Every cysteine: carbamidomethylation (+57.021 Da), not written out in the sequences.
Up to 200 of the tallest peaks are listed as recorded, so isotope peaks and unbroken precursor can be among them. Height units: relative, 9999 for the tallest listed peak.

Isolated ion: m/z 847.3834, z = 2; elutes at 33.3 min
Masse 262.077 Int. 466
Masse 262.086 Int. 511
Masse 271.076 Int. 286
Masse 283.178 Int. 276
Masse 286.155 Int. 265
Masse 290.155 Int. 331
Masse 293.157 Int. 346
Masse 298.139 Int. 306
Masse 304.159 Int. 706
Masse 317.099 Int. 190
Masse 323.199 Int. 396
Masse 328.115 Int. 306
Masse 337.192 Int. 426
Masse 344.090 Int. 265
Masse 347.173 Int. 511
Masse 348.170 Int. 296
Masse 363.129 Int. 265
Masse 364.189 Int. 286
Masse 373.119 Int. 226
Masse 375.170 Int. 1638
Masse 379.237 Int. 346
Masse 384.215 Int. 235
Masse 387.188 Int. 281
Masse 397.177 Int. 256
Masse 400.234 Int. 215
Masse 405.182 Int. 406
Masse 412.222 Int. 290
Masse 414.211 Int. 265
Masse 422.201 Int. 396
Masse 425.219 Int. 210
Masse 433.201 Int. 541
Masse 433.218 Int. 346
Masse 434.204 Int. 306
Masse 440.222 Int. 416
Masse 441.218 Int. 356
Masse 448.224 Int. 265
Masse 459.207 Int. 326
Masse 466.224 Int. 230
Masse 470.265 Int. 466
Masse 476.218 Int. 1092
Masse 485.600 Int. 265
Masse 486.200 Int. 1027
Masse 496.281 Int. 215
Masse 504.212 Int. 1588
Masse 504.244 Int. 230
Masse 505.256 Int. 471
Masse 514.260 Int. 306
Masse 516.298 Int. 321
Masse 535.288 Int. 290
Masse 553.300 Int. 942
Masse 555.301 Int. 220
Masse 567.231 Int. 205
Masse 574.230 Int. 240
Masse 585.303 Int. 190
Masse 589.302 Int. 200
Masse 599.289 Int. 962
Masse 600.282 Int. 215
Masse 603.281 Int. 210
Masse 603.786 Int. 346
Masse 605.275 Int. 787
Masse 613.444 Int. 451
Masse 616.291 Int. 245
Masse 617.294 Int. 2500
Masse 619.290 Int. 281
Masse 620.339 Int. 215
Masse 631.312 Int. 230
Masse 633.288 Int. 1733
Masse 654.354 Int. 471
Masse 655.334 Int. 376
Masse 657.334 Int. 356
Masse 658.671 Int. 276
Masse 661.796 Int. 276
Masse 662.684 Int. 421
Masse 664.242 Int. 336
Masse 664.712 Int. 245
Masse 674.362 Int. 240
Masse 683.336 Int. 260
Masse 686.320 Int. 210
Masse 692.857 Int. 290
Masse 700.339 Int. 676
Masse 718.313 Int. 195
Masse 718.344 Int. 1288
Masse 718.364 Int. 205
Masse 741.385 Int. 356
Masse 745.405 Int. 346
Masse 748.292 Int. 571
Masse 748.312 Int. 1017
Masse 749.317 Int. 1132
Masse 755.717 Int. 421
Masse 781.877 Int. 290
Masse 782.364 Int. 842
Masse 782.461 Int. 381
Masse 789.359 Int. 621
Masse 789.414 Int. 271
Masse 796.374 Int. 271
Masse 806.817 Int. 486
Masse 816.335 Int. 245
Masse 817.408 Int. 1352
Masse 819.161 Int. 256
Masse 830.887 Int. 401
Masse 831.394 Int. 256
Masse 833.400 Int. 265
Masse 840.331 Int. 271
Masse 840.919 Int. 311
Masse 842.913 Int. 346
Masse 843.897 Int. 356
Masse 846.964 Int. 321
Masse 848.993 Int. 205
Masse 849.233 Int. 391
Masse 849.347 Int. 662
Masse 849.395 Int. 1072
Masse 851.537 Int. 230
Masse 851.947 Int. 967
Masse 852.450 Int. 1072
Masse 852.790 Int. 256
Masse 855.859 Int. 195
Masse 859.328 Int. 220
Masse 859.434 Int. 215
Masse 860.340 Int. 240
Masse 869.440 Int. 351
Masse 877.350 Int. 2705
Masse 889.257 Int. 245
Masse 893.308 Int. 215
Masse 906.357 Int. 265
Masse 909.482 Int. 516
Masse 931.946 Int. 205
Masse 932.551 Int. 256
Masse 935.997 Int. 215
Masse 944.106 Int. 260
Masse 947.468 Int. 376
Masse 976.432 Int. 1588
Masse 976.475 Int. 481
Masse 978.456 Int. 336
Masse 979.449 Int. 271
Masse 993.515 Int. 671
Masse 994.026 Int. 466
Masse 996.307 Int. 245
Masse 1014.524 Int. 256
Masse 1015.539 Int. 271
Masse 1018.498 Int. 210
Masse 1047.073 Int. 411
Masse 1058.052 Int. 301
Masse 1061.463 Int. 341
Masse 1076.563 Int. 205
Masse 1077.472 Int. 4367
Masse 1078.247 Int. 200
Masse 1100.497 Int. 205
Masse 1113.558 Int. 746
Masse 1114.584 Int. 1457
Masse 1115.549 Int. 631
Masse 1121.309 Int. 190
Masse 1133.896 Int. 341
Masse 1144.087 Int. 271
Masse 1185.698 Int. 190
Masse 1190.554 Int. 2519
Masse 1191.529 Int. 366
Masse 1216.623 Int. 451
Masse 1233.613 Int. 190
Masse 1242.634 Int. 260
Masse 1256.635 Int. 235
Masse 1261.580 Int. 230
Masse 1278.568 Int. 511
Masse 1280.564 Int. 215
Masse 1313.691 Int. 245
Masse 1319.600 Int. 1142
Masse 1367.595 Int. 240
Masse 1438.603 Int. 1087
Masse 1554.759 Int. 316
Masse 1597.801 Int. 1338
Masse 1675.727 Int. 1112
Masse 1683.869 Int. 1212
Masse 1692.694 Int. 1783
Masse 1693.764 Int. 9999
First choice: GM[Oxidation]GLEITVEDEAEER
Confidence: confident
Modifications: oxidation on M2 | Theoretical neutral mass: 1692.7512 Da | Precursor mass error: +0.6 ppm | Bonds covered: 11 of 14 | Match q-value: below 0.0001
Identified fragments: 304.159 = y(2), 433.201 = y(3), 504.244 = y(4), 633.288 = y(5), 748.312 = y(6), 877.350 = y(7), 976.432 = y(8), 1077.472 = y(9), 1190.554 = y(10), 1319.600 = y(11), 262.086 = b(3), 375.170 = b(4), 504.212 = b(5), 617.294 = b(6), 718.344 = b(7), 817.408 = b(8), 1061.463 = b(10), 1261.580 = b(12), 286.155 = y(2)-H2O, 859.328 = y(7)-H2O, 860.340 = y(7)-NH3, 486.200 = b(5)-H2O, 553.300 = b(6)-CH4SO, 599.289 = b(6)-H2O, 700.339 = b(7)-H2O, 347.173 = a(4), 476.218 = a(5), 589.302 = a(6), 789.414 = a(8), 1693.764 = precursor, 434.204 = y(3) M+1

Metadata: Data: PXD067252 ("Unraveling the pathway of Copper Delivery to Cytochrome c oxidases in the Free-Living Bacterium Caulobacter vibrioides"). Derived from Caulobacter vibrioides NA1000. The sample: strain: NA1000; material: whole cells. The proteins underwent trypsin digestion. Measurements were performed with timsTOF Pro as the instrument.